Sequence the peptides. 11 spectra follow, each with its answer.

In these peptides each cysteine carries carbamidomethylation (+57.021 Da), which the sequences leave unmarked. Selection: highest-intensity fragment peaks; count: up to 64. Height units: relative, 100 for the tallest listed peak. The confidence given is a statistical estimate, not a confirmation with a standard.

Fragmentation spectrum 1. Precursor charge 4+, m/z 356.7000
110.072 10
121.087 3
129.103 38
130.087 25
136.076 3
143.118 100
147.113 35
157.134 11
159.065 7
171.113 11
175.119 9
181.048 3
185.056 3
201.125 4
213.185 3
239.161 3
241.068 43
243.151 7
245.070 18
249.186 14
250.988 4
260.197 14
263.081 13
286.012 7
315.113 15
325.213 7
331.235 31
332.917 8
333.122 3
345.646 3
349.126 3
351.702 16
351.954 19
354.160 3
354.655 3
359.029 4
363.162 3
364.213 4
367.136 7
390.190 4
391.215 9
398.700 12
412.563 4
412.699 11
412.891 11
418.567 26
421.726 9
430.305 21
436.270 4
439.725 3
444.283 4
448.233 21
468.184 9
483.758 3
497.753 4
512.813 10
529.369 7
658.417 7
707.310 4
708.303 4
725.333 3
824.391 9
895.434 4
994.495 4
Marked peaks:
147.11 → y1 +K
260.20 → y2 +I
331.24 → y3 +A
430.31 → y4 +V
529.37 → y5 +V
658.42 → y6 +E
444.28 → y8++ +TK
512.81 → y9++ +H
418.57 → y11+++ +DN
171.11 → b2 +GI
895.43 → b8
994.50 → b9 +V
497.75 → b9++
129.10 → y1-H2O
130.09 → y1-NH3
143.12 → a2
367.14 → DNH internal
468.18 → DNHT internal
110.07 → Imm-H
ID: GIDNHTKEVVAIK [strong, 90%]
Calculated mass: 1422.7831 Da
Cleavages seen: 9 of 12
Protein match: Serine/threonine-protein kinase 25 (STK25, O00506)
Protein positions: 37-49

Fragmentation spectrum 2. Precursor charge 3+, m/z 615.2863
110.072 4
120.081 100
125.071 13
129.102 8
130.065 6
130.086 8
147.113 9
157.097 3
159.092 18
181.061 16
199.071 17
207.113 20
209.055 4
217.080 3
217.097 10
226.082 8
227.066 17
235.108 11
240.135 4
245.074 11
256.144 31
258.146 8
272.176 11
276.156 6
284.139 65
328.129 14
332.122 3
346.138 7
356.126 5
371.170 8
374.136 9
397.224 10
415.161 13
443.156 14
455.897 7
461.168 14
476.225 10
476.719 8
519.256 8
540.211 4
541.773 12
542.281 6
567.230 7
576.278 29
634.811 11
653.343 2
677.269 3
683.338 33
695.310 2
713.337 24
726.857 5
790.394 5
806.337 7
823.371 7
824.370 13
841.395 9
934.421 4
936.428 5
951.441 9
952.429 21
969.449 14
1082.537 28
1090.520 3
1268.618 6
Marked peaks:
147.11 → y1 +K
276.16 → y2 +E
519.26 → y4 +GW
576.28 → y5 +G
713.34 → y6 +H
841.40 → y7 +Q
969.45 → y8 +Q
1082.54 → y9 +I
541.77 → y9++
1268.62 → y10 +W
634.81 → y10++
683.34 → y11++ +P
726.86 → y12++ +S
245.07 → b2 +EN[Deamidated]
129.10 → y1-H2O
130.09 → y1-NH3
258.15 → y2-H2O
824.37 → y7-NH3
951.44 → y8-H2O
952.43 → y8-NH3
476.23 → y8-H2O++
476.72 → y8-NH3++
227.07 → b2-H2O
374.14 → b3-H2O
461.17 → b4-H2O
217.08 → a2
207.11 → FS-CO internal
217.10 → FS-H2O internal
235.11 → FS internal
256.14 → PW-CO internal
284.14 → PW internal
371.17 → SPW internal
397.22 → PWI internal
653.34 → PWIQQ internal
790.39 → PWIQQH internal
110.07 → Imm-H
120.08 → Imm-F
159.09 → Imm-W
ID: EN[Deamidated]FSPWIQQHGGWEK [very strong, 99%]
Calculated mass: 1842.8325 Da
Cleavages seen: 12 of 14
Protein match: Apoptosis facilitator Bcl-2-like protein 14 (BCL2L14, Q9BZR8)
Protein positions: 303-317

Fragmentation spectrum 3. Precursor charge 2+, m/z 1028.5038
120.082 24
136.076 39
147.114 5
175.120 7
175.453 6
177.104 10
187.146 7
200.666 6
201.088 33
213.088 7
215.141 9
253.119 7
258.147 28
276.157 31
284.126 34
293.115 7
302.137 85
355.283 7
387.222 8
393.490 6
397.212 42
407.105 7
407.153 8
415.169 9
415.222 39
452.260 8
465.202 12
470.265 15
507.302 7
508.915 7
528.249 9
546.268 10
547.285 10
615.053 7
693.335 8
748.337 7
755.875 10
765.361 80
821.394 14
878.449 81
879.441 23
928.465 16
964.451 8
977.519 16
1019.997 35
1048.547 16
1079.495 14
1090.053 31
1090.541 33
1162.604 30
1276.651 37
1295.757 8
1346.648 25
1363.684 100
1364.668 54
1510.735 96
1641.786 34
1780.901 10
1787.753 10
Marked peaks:
147.11 → y1 +K
276.16 → y2 +E
547.29 → y4 +RD
765.36 → y6 +SM
878.45 → y7 +I
977.52 → y8 +V
1048.55 → y9 +A
1162.60 → y10 +N
1276.65 → y11 +N
1363.68 → y12 +S
1510.74 → y13 +F
755.88 → y13++
1641.79 → y14 +M
821.39 → y14++
928.47 → y16++ +TL
201.09 → b2 +AE
302.14 → b3 +T
415.22 → b4 +L
546.27 → b5 +M
693.34 → b6 +F
1079.50 → b10
258.15 → y2-H2O
748.34 → y6-NH3
1346.65 → y12-NH3
284.13 → b3-H2O
397.21 → b4-H2O
528.25 → b5-H2O
1020.00 → p-NH3++
187.15 → TL-CO internal
215.14 → TL internal
120.08 → Imm-F
ID: AETLMFSNNAVISMRDEK [very strong, 99%]
Calculated mass: 2054.9765 Da
Cleavages seen: 14 of 17
Protein match: G protein-activated inward rectifier potassium channel 4 (KCNJ5, P48544)
Protein positions: 197-214

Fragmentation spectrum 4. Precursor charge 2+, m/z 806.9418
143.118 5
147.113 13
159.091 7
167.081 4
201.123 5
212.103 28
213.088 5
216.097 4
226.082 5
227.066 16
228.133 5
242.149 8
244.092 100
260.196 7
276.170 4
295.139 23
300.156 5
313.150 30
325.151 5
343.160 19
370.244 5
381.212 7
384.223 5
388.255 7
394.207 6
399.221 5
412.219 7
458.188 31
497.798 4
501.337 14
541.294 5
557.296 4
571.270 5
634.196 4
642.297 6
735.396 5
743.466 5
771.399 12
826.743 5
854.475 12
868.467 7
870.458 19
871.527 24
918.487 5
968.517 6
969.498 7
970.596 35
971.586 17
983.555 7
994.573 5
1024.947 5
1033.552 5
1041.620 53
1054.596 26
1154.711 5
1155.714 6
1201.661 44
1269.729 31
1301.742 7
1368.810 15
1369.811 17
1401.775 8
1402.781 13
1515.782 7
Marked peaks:
147.11 → y1 +K
260.20 → y2 +L
388.26 → y3 +Q
501.34 → y4 +L
743.47 → y6 +EL
871.53 → y7 +Q
970.60 → y8 +V
1041.62 → y9 +A
1154.71 → y10 +I
1269.73 → y11 +D
1368.81 → y12 +V
244.09 → b2 +DQ
343.16 → b3 +V
458.19 → b4 +D
571.27 → b5 +I
370.24 → y3-H2O
226.08 → b2-H2O
227.07 → b2-NH3
325.15 → b3-H2O
216.10 → a2
228.13 → QV internal
242.15 → LQ internal
300.16 → DIA internal
399.22 → VDIA internal
1155.71 → y10 isotope
1369.81 → y12 isotope
ID: DQVDIAVQELLQLK selected as M+1 [strong, 90%]
Calculated mass: 1610.8879 Da
Cleavages seen: 11 of 13
Protein match: Bifunctional glutamate/proline--tRNA ligase (EPRS1, P07814)
Protein positions: 926-939

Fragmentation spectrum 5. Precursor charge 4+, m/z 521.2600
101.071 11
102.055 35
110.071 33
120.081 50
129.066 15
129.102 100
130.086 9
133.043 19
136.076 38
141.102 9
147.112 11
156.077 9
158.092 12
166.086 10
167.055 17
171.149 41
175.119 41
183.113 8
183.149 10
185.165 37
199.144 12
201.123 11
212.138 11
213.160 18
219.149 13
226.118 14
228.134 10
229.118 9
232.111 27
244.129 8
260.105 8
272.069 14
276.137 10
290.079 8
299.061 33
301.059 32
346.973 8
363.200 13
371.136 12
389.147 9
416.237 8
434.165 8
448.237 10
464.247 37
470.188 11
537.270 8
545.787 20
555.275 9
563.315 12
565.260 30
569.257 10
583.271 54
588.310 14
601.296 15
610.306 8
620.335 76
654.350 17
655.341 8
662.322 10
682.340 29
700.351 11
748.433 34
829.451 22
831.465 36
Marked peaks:
175.12 → y1 +R
363.20 → y3 +ST
464.25 → y4 +T
563.32 → y5 +V
620.34 → y6 +G
748.43 → y7 +K
448.24 → y8++ +M[Oxidation]
700.35 → b6
158.09 → y1-NH3
831.47 → y8-CH4SO
416.24 → y8-CH4SO++
470.19 → b4-H2O
583.27 → b5-H2O
682.34 → b6-H2O
102.06 → a1
371.14 → VEC-H2O internal
389.15 → VEC internal
133.04 → Imm-C(cam)
ID: EDDKLVVECVM[Oxidation]KGVTSTR [strong, 90%]
Calculated mass: 2081.0133 Da
Cleavages seen: 8 of 17
Protein match: Fatty acid-binding protein, adipocyte (FABP4, P15090)
Protein positions: 110-127

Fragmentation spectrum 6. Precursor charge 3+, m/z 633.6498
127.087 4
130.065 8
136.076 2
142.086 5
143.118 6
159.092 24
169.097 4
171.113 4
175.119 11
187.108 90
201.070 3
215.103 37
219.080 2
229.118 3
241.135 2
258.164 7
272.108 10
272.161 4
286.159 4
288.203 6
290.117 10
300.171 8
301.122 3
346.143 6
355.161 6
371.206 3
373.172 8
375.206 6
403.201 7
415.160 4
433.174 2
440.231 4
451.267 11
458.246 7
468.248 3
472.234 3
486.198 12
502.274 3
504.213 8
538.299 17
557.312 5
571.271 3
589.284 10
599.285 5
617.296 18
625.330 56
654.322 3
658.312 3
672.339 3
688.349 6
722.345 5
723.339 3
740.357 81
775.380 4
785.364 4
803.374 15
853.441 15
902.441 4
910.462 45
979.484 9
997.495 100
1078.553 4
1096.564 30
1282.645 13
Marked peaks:
175.12 → y1 +R
288.20 → y2 +L
451.27 → y3 +Y
538.30 → y4 +S
625.33 → y5 +S
740.36 → y6 +D
853.44 → y7 +L
910.46 → y8 +G
997.50 → y9 +S
1096.56 → y10 +V
1282.65 → y11 +W
215.10 → b2 +DV
346.14 → b3 +M
433.17 → b4 +S
504.21 → b5 +A
617.30 → b6 +L
803.37 → b7 +W
902.44 → b8 +V
722.35 → y6-H2O
979.48 → y9-H2O
1078.55 → y10-H2O
415.16 → b4-H2O
486.20 → b5-H2O
599.29 → b6-H2O
785.36 → b7-H2O
187.11 → a2
775.38 → a7
143.12 → GL-CO internal
171.11 → GL internal
201.07 → MS-H2O internal
219.08 → MS internal
229.12 → LD internal
272.11 → MSA-H2O internal
272.16 → SAL internal
290.12 → MSA internal
300.17 → LW internal
371.21 → ALW internal
373.17 → SGLD internal
403.20 → MSAL internal
136.08 → Imm-Y
159.09 → Imm-W
ID: DVMSALWVSGLDSSYLR [very strong, 99%]
Calculated mass: 1897.9244 Da
Cleavages seen: 15 of 16
Protein match: Gigaxonin (GAN, Q9H2C0)
Protein positions: 216-232

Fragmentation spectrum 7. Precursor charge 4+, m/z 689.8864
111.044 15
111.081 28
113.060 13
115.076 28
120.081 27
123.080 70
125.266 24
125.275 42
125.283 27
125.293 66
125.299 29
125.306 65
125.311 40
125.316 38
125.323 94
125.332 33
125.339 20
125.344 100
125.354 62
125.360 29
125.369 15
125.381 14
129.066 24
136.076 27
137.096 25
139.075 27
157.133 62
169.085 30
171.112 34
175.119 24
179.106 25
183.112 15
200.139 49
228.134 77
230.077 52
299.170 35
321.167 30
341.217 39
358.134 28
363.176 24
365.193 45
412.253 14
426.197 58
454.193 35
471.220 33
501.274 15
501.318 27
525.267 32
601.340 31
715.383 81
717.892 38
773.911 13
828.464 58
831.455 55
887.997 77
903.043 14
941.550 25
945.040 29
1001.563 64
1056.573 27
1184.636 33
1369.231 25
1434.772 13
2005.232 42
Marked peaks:
175.12 → y1 +R
601.34 → y6
715.38 → y7 +N
828.46 → y8 +L
941.55 → y9 +I
1056.57 → y10 +D
1184.64 → y11 +Q
1434.77 → y13 +HI
717.89 → y13++
831.46 → y15++ +VQ
888.00 → y16++ +I
1001.56 → y18++ +NL
129.07 → b2 +GA
358.13 → b4 +DN
471.22 → b5 +L
454.19 → b5-NH3
299.17 → AIN internal
341.22 → INL internal
365.19 → VQH internal
412.25 → AINL internal
ID: GADNLVAINLIVQHIQDILNGGPSKR selected as M+1 [strong, 90%]
Calculated mass: 2754.5141 Da
Cleavages seen: 14 of 25
Protein match: Uridine-cytidine kinase 2 (UCK2, Q9BZX2)
Protein positions: 211-236

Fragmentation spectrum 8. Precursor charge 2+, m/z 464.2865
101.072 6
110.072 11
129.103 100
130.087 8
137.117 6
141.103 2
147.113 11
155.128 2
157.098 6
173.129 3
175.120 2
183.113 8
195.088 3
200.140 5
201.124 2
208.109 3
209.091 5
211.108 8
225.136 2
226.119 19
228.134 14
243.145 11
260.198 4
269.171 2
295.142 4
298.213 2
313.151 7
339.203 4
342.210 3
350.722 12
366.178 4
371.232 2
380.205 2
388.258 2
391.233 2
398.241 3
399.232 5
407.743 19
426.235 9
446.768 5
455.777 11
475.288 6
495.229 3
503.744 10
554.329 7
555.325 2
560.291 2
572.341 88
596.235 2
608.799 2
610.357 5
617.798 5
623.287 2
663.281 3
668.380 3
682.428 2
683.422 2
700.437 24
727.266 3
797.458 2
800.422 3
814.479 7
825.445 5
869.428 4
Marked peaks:
147.11 → y1 +K
260.20 → y2 +L
388.26 → y3 +Q
475.29 → y4 +S
572.34 → y5 +P
700.44 → y6 +K
350.72 → y6++
814.48 → y7 +N
407.74 → y7++
228.13 → b2 +LN
668.38 → b6
391.23 → b7++ +L
129.10 → y1-H2O
130.09 → y1-NH3
371.23 → y3-NH3
554.33 → y5-H2O
682.43 → y6-H2O
342.21 → y6-NH3++
797.46 → y7-NH3
399.23 → y7-NH3++
211.11 → b2-NH3
339.20 → b3-NH3
200.14 → a2
455.78 → p-NH3++
243.15 → NK internal
295.14 → PSQ-H2O internal
313.15 → PSQ internal
426.24 → PSQL internal
101.07 → Imm-Q
ID: LNKPSQLK [very strong, 99%]
Calculated mass: 926.5549 Da
Cleavages seen: 7 of 7
Protein match: Neuroendocrine convertase 1 (PCSK1, P29120)
Protein positions: 707-714

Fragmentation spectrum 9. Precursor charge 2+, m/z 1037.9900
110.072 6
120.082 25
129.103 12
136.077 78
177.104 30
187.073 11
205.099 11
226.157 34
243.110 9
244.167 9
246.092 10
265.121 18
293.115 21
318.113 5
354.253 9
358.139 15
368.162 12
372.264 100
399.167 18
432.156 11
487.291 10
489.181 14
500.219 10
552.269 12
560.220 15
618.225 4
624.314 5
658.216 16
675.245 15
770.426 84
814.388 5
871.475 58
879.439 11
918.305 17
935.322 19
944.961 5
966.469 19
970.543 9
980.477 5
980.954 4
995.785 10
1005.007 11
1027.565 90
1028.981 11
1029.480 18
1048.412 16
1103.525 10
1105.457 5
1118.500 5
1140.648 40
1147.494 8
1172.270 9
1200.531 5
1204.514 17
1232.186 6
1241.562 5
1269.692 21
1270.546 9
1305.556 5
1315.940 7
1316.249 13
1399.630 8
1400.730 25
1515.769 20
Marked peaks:
372.26 → y3 +PKK
487.29 → y4 +D
770.43 → y6 +PW
871.48 → y7 +T
970.54 → y8 +V
1027.57 → y9 +G
1140.65 → y10 +I
1269.69 → y11 +E
1400.73 → y12 +M
1515.77 → y13 +D
879.44 → y15++ +NQ
944.96 → y16++ +M
980.48 → y17++ +A
187.07 → b2 +N[Deamidated]A
318.11 → b3 +M
432.16 → b4 +N
560.22 → b5 +Q
675.25 → b6 +D
935.32 → b8 +ME
1048.41 → b9 +I
1204.51 → b11 +GV
1305.56 → b12 +T
129.10 → y1-H2O
354.25 → y3-H2O
658.22 → b6-NH3
918.31 → b8-NH3
1028.98 → p-H2O++
1029.48 → p-NH3++
226.16 → PK internal
243.11 → NQ internal
246.09 → MN internal
358.14 → NQD internal
399.17 → PWD internal
489.18 → MNQD internal
500.22 → TPWD internal
624.31 → PWDPK internal
ID: N[Deamidated]AMNQDMEIGVTPWDPKK [very strong, 99%]
Calculated mass: 2073.9500 Da
Cleavages seen: 14 of 17
Protein match: G protein-activated inward rectifier potassium channel 4 (KCNJ5, P48544)
Protein positions: 7-24

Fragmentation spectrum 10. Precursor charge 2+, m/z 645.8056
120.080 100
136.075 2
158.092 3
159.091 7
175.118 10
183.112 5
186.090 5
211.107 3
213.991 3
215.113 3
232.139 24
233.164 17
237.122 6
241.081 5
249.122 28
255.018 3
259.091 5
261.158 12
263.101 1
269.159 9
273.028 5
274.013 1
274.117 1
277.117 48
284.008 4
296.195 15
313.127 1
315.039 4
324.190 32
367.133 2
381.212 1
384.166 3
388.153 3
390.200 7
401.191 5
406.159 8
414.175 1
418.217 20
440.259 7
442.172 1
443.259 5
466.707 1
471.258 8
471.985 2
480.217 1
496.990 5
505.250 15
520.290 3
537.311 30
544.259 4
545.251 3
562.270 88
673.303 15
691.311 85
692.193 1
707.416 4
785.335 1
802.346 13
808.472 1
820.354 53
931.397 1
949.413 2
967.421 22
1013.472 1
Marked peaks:
175.12 → y1 +R
232.14 → y2 +G
418.22 → y3 +W
505.25 → y4 +S
562.27 → y5 +G
691.31 → y6 +E
820.35 → y7 +E
967.42 → y8 +F
211.11 → b2 +[Gln->pyro-Glu]-QV
324.19 → b3 +I
471.26 → b4 +F
158.09 → y1-NH3
215.11 → y2-NH3
401.19 → y3-NH3
544.26 → y5-H2O
673.30 → y6-H2O
802.35 → y7-H2O
949.41 → y8-H2O
183.11 → a2
296.20 → a3
233.16 → IF-CO internal
241.08 → EE-H2O internal
249.12 → FE-CO internal
259.09 → EE internal
261.16 → IF internal
274.12 → SW internal
277.12 → FE internal
390.20 → IFE internal
406.16 → FEE internal
120.08 → Imm-F
159.09 → Imm-W
ID: [Gln->pyro-Glu]-QVIFEEGSWGR [very strong, 99%]
Calculated mass: 1289.6041 Da
Cleavages seen: 9 of 10
Protein match: Diacylglycerol O-acyltransferase 2 (DGAT2, Q96PD7)
Protein positions: 287-297

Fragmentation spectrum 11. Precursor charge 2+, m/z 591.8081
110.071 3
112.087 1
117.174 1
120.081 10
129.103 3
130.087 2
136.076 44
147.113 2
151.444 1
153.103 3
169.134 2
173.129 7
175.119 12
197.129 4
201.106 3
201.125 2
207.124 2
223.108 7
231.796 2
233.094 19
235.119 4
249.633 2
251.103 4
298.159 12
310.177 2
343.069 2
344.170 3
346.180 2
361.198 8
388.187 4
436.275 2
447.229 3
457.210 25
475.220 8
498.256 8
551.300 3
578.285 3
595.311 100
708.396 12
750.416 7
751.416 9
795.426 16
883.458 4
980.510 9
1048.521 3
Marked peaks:
175.12 → y1 +R
361.20 → y2 +W
498.26 → y3 +H
595.31 → y4 +P
298.16 → y4++
708.40 → y5 +L
795.43 → y6 +S
388.19 → b3 +[Gln->pyro-Glu]-QLY
475.22 → b4 +S
344.17 → y2-NH3
578.29 → y4-NH3
457.21 → b4-H2O
197.13 → a2
173.13 → SL-CO internal
201.13 → SL internal
207.12 → PH-CO internal
223.11 → YS-CO internal
233.09 → YS-H2O internal
235.12 → PH internal
251.10 → YS internal
110.07 → Imm-H
112.09 → Imm-R-NH3
136.08 → Imm-Y
ID: [Gln->pyro-Glu]-QLYSLPHWR [very strong, 99%]
Calculated mass: 1181.5982 Da
Cleavages seen: 6 of 8
Protein match: Exostosin-like 3 (EXTL3, O43909)
Protein positions: 259-267

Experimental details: The sample was sourced from Homo sapiens. The proteins were cleaved with trypsin. Peptides were fragmented with HCD.